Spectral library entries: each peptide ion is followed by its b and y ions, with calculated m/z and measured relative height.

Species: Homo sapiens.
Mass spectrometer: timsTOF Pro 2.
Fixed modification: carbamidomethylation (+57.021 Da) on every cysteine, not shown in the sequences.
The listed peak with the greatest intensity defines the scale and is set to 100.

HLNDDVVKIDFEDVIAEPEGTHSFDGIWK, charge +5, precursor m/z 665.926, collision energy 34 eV
333.192[21] y2; 365.193[56] b3; 383.200[11] y6 2+; 461.243[37] b8 2+; 480.220[19] b4
495.246[23] y8 2+; 503.298[10] y4; 545.769[47] y9 2+; 575.299[10] b10 2+; 595.247[46] b5
638.801[14] y11 2+; 687.328[100] y12 2+; 694.315[32] b6; 713.354[38] b12 2+; 751.849[11] y13 2+
765.393[10] y6; 770.868[38] b13 2+; 787.368[51] y14 2+; 793.384[22] b7; 820.402[62] b14 2+
852.425[12] y7; 921.479[11] b8; 989.484[22] y8; 1147.553[10] y10

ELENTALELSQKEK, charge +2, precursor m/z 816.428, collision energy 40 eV
243.134[71] b2; 372.177[56] b3; 404.250[41] y3; 532.309[54] y4; 587.267[51] b5
619.341[16] y5; 658.304[71] b6; 732.425[90] y6; 771.388[16] b7; 861.468[74] y7
974.552[100] y8; 1045.589[100] y9; 1146.636[66] y10; 1260.679[44] y11; 1389.722[51] y12

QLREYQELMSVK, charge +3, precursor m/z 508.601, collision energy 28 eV
333.213[26] y3; 409.711[52] b6 2+; 464.254[100] y4; 499.255[46] y8 2+; 527.294[58] b4
577.338[54] y5; 641.827[20] y10 2+; 690.357[71] b5; 698.369[61] y11 2+; 706.380[21] y6
818.416[10] b6; 947.458[10] b7

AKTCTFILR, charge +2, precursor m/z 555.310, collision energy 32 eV
200.139[4] b2; 288.203[24] y2; 301.187[19] b3; 401.287[3] y3; 548.355[3] y4
649.403[19] y5; 709.334[5] b6; 809.434[44] y6; 822.418[11] b7; 910.482[100] y7
1038.576[16] y8

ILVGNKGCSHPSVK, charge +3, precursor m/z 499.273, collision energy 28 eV
227.175[20] b2; 246.181[27] y2; 333.213[8] y3; 407.697[53] y7 2+; 430.266[70] y4
500.256[100] y9 2+; 557.277[46] y10 2+; 567.325[20] y5; 585.788[74] y11 2+; 635.322[51] y12 2+
654.357[44] y6; 682.425[10] b7; 691.864[33] y13 2+; 814.388[49] y7; 871.409[57] y8
929.487[8] b9; 999.504[9] y9; 1113.547[50] y10; 1170.568[7] y11